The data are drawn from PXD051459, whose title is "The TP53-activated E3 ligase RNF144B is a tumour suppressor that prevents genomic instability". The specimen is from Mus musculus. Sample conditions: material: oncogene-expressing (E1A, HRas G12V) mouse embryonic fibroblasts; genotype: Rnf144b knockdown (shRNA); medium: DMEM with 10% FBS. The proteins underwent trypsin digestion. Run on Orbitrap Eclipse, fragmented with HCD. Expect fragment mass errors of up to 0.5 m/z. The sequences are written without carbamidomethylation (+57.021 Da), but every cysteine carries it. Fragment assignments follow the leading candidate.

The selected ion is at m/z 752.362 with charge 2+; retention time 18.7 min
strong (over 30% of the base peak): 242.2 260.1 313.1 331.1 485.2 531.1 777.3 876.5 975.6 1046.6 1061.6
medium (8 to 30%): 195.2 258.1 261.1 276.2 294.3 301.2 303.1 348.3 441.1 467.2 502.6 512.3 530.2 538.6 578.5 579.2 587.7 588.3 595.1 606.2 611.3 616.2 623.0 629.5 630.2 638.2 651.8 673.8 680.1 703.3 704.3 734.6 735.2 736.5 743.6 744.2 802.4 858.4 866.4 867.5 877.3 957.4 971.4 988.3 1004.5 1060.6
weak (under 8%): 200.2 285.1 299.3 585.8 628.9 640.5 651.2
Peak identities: 616.2 = y7; 703.3 = y8; 866.4 = y9; 1060.6 = y11; 531.1 = y11 2+; 623.0 = y13 2+; 651.2 = y14 2+; 260.1 = b3; 331.1 = b4; 638.2 = b7; 299.3 = y3-H2O; 485.2 = y5-NH3; 313.1 = b4-H2O; 303.1 = a4; 743.6 = parent-H2O 2+
Match: SDGAIGHYSGGGQAVK [0.99]
Intensity explained: 25%
Source protein: Methylated-DNA--protein-cysteine methyltransferase (Mgmt, P26187)
Residues: 155-170
Order taken from the database: S1-D2, G6-H7, G10-K16